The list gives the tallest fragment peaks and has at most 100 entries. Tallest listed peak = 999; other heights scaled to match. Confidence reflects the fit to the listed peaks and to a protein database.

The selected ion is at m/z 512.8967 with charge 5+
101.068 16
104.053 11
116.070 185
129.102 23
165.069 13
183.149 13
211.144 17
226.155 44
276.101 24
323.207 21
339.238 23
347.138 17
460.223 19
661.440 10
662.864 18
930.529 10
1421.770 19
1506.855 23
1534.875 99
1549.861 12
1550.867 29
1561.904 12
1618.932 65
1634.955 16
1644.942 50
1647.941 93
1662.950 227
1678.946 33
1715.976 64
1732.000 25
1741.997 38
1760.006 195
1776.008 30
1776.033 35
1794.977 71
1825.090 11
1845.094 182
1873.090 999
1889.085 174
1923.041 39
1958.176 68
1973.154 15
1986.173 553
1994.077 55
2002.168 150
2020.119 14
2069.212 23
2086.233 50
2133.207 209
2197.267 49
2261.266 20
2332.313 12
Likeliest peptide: LPKPPKPVSKMRMATPLLM[Oxidation]QALP [moderate, 65%]; or LPKPPKPVSKM[Oxidation]RMATPLLMQALP [very low, 15%]; or LPKPPKPVSKMRM[Oxidation]ATPLLMQALP [very low, 15%]
Localization is not certain.
From protein: HLA class II histocompatibility antigen gamma chain (CD74, P04233)
Residues: 97-119
Peak identities under the best match:
b17	1873.090
b18	1986.173
b15	1662.950
b19	2133.207
b16	1760.006
y1	116.070
a17	1845.094
a18	1958.176
b15-H2O	1644.942
b20-CH4SO	2197.267
int(PK)	226.155
b16-H2O	1741.997
a16	1732.000
int(M[Oxidation]Q)	276.101
b19-CH4SO	2069.212
b3	339.238
int(PKP)	323.207
b20	2261.266
int(LM[Oxidation]QA)	460.223
int(M[Oxidation]QA)	347.138
b2	211.144
a15	1634.955
a2	183.149
b14	1561.904
b21	2332.313
imm. M	104.053
b6	661.440

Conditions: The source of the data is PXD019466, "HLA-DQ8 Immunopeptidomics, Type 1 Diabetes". In terms of species, the sample is from Homo sapiens. Conditions of this sample: material: B lymphoblastoid cells (EBV-transformed), HLA-DQ8 immunopurified peptides; extract: anti-HLA-DQ immunoaffinity, acid elution. Enzyme field: none; sample not digested. Spectra were acquired on Orbitrap Fusion.